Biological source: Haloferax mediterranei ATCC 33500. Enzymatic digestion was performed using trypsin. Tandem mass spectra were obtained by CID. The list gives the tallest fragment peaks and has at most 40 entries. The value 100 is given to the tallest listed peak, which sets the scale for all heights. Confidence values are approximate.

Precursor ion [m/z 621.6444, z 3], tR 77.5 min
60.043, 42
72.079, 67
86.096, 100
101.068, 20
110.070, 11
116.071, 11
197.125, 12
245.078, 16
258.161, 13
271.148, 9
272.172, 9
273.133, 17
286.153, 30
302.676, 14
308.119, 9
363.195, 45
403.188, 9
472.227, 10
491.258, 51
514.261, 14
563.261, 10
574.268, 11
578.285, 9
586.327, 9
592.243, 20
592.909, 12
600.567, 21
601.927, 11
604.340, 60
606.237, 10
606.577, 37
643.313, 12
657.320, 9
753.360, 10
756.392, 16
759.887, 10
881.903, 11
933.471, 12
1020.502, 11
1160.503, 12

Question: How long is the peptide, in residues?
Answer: Number of residues: 16.

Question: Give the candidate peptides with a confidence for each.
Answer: VWIDELSSDDVIQSTR - secure

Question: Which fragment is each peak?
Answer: {"immonium V": 72.08, "immonium L/I": 86.10, "internal DE": 245.08, "a2": 258.16, "b2": 286.15, "y5²⁺": 302.68, "y3": 363.20, "y4": 491.26, "b4": 514.26, "y5-H2O": 586.33, "y5": 604.34, "b5": 643.31, "b6": 756.39, "y8": 933.47, "y9": 1020.50, "b10": 1160.50}

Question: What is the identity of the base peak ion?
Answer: At m/z 86.096: immonium L/I, corresponding to the immonium ion of leucine or isoleucine.

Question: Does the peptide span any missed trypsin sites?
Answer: Missed cleavages: none.

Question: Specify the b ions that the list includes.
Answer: b2, b4, b5, b6 and b10.